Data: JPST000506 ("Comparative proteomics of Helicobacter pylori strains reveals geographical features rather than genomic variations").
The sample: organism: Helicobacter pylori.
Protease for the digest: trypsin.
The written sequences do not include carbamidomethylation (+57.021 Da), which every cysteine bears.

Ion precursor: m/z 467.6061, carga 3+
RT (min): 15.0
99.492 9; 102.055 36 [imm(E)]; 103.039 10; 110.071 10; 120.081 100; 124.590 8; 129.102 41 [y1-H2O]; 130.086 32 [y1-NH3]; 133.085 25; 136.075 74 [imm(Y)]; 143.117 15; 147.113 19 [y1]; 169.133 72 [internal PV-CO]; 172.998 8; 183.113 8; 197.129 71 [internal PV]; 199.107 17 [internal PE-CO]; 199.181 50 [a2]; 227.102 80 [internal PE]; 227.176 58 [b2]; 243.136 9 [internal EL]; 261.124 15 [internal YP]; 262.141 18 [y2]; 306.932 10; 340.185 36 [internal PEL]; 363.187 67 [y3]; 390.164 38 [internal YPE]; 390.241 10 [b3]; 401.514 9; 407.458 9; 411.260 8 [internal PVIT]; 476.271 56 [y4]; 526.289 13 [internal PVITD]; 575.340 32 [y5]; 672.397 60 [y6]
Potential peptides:
#1 ILYPELPVITDK | secure, 99%
PTMs: none
Molecular formula: C67H109N13O19
Error: +0.1 ppm
Intensity explained: 80%
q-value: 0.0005
Neutral mass: 1399.796 Da
Residues whose order the peaks leave open: P4-L6